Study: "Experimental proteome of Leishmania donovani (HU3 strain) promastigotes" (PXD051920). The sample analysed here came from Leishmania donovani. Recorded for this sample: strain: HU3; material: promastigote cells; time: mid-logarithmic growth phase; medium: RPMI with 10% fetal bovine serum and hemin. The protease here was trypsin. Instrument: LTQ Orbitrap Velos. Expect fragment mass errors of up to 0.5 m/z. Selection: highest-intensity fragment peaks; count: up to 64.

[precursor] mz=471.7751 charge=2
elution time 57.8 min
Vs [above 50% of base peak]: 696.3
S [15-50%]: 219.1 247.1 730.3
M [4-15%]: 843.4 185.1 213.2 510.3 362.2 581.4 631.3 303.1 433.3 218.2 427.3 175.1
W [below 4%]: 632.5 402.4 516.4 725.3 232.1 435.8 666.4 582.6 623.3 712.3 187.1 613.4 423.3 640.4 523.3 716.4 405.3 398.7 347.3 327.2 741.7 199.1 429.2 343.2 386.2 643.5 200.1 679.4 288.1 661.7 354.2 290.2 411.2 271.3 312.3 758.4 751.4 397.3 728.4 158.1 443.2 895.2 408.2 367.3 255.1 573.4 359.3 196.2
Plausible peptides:
1. LVVDNVAGR (confident)
Molecular formula: C40H71N13O13
Precursor mass error: +6.6 ppm
Explained intensity: 25%
Bond coverage: 7 of 8
Precursor neutral mass: 941.536 Da
Order not shown by the fragments: L1-V2
Labelled peaks: {"y(1)": 175.1, "y(2)": 232.1, "y(3)": 303.1, "y(4)": 402.4, "y(5)": 516.4, "y(6)": 631.3, "y(7)": 730.3, "b(2)": 213.2, "b(4)": 427.3, "b(6)": 640.4, "y(6)-H2O": 613.4, "y(7)-H2O": 712.3, "b(6)-NH3": 623.3, "a(2)": 185.1}